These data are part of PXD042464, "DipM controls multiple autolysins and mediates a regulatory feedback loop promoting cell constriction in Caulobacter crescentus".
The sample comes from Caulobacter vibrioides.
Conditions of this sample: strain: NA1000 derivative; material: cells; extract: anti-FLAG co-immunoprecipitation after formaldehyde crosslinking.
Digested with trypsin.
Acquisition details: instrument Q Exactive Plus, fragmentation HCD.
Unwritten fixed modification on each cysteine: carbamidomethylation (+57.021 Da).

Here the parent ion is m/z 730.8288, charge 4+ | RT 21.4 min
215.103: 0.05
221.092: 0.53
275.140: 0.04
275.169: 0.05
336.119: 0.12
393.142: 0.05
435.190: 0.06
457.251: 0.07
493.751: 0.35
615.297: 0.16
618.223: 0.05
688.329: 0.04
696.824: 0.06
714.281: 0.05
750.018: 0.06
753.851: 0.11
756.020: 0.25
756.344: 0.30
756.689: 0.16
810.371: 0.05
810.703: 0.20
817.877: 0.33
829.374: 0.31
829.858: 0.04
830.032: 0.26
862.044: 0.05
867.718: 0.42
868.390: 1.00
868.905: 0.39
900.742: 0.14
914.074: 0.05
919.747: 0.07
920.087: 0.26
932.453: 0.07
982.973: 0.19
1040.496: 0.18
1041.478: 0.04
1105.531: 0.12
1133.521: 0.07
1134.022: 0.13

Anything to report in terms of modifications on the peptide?
The answer is no.

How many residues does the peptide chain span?
27 residues in total.

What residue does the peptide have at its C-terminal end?
Arginine (R).

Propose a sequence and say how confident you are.
YGVDGYGEDTKTGANYGADNQMRPGQR (prob. 99%)

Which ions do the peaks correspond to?
ion	m/z
y4	457.251
y8^2+	493.751
y11^2+	615.297
y12^2+	696.824
y13^2+	753.851
y15^2+	817.877
y16^2+	868.390
y17^2+	932.453
y18^2+	982.973
y19^2+	1040.496
y21^2+	1133.521
y21^3+	756.020
y22^3+	810.371
y23^3+	829.374
y24^3+	867.718
y25^3+	900.742
y26^3+	919.747
b2	221.092
b4	435.190
internal VD	215.103
internal DGY	336.119
internal DGYG	393.142
y21^2+ 13C	1134.022

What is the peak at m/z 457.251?
m/z 457.251 corresponds to y4, i.e. the last 4 residues (PGQR), charge 1+.

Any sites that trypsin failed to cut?
Yes, 1; the enzyme did not cut after K11.